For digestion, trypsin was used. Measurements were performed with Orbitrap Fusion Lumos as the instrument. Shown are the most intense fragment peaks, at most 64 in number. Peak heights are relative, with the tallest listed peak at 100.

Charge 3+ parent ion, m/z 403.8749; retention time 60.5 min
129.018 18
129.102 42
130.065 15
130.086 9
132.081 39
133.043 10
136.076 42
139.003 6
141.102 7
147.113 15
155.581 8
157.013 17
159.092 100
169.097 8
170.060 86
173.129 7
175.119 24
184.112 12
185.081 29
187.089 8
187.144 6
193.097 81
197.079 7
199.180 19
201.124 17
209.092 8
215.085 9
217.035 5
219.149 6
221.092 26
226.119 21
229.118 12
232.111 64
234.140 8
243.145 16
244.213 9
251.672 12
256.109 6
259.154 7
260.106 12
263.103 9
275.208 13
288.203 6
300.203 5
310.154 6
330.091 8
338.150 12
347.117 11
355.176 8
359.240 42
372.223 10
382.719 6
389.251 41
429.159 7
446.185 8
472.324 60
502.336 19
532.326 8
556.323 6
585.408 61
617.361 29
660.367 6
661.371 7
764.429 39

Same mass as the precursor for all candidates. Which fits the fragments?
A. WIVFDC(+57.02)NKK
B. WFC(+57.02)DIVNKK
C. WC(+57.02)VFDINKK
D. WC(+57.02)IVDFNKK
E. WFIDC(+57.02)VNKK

C
b and y ions with a match: 3 for A, 3 for B, 10 for C, 4 for D and 3 for E.

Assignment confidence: firm
Assigned peaks:
y(1) 147.113
y(2) 275.208
y(3) 389.251
y(4) 502.336
y(4)^2 251.672
y(5) 617.361
y(6) 764.429
y(6)^2 382.719
b(2) 347.117
b(3) 446.185
y(1)-H2O 129.102
y(1)-NH3 130.086
y(3)-NH3 372.223
Imm-C(cam) 133.043
Imm-W 159.092